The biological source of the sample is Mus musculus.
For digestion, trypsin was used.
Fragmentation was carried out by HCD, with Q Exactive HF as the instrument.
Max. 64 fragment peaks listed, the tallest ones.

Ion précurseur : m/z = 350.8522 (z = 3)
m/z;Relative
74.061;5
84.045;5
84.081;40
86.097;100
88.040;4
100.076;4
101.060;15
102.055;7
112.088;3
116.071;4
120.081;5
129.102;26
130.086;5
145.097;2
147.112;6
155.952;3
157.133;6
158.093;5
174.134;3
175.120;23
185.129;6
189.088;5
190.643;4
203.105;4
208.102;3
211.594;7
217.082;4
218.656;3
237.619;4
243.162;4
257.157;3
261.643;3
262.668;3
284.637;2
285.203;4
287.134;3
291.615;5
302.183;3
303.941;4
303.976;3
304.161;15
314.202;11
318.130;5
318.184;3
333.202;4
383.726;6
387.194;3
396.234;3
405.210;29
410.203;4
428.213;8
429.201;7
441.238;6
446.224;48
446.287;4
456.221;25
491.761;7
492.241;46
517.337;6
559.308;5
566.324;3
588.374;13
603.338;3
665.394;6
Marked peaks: {"imm. T": 74.061, "imm. E-H2O": 84.045, "imm. K-NH3": 84.081, "imm. L/I": 86.097, "imm. D": 88.040, "imm. E": 102.055, "imm. R-NH3": 112.088, "y1-NH3+": 158.093, "y1+": 175.120, "internal-ST": 189.088, "y3++": 203.105, "internal-TD": 217.082, "y4-H2O++": 237.619, "y2-NH3+": 287.134, "y2+": 304.161, "internal-TTD": 318.130, "y3-H2O+": 387.194, "y3+": 405.210, "b4-H2O+": 428.213, "b4-NH3+": 429.201, "b4+": 446.224, "y4+": 492.241, "b5+": 559.308}
Plausible peptides:
  KTTDISTER (firm, 99%)
Modifications: none
Elemental formula: C42H75N13O18
Precursor error: -0.5 ppm
Bonds covered: 5 of 8
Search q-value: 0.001
Protein: Titin (Ttn, A2ASS6)
Observed mass: 1049.535 Da
Residues the ladder does not order: K1-D4